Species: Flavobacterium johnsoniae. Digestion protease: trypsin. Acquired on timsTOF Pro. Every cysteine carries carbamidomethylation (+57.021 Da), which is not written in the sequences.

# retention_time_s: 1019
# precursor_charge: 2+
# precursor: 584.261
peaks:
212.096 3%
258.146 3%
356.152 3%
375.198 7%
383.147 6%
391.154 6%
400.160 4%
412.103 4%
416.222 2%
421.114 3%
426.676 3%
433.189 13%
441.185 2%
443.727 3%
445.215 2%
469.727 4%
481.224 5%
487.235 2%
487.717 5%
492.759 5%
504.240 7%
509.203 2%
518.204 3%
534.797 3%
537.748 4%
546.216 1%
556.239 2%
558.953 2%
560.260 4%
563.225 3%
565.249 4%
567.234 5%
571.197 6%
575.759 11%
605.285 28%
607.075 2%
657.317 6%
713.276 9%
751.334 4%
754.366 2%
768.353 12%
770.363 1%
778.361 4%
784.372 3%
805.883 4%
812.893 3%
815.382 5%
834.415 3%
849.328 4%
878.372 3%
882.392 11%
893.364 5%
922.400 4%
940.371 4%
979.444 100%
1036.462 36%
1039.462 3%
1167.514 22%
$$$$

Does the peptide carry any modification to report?
Nope.

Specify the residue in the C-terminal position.
Arginine, written R.

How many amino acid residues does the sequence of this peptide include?
Number of residues: 10.

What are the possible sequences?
{"MGPNYTEAER": 0.99}

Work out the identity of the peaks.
{"y3": 375.198, "b4": 400.160, "y7-17^2": 433.189, "y8-18^2": 481.224, "y4": 504.240, "b5": 563.225, "y5": 605.285, "y6-17": 751.334, "y6": 768.353, "y7": 882.392, "y8": 979.444, "y9": 1036.462}

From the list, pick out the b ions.
b4 and b5.

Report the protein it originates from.
2TM domain-containing protein (Fjoh_4912, A5FA56), residues 1 to 10.

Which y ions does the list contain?
y3, y4, y5, y6, y7, y8 and y9.